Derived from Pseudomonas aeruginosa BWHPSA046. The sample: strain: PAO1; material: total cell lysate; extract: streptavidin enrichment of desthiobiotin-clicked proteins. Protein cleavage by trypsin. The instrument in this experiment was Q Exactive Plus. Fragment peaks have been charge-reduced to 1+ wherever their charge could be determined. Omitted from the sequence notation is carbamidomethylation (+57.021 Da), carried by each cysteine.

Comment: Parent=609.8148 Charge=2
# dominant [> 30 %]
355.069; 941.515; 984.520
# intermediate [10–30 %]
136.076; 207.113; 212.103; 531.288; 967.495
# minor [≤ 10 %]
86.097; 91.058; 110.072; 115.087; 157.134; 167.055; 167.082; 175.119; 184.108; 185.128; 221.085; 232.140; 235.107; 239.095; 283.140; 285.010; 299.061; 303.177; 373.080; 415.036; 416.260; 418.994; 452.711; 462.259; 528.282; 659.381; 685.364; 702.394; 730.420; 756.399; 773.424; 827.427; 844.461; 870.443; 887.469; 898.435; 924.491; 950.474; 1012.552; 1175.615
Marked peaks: y1+ (175.119); y2+ (232.140); y3+ (303.177); y4+ (416.260); y5+ (531.288); y6+ (702.394); y7+ (773.424); y8+ (887.469); y9+ (984.520); y10++ (528.282); b2+ (235.107); y6-NH3+ (685.364); y7-NH3+ (756.399); y8-NH3+ (870.443); y9-NH3+ (967.495); b8-H2O+ (898.435); a2+ (207.113); LA-CO internal (157.134); PN-CO internal (184.108); LA internal (185.128); PN internal (212.103); APN internal (283.140); imm. L/I (86.097); imm. Y (136.076)
Top candidate: YAPNAK(carb)DLAGR
Reliability: high, 85%
Theoretical neutral mass: 1217.6153 Da; Precursor error: -0.2 ppm; Bonds covered: 10 of 10; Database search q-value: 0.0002; Neutral mass: 1217.615 Da; Residues the ladder does not order: none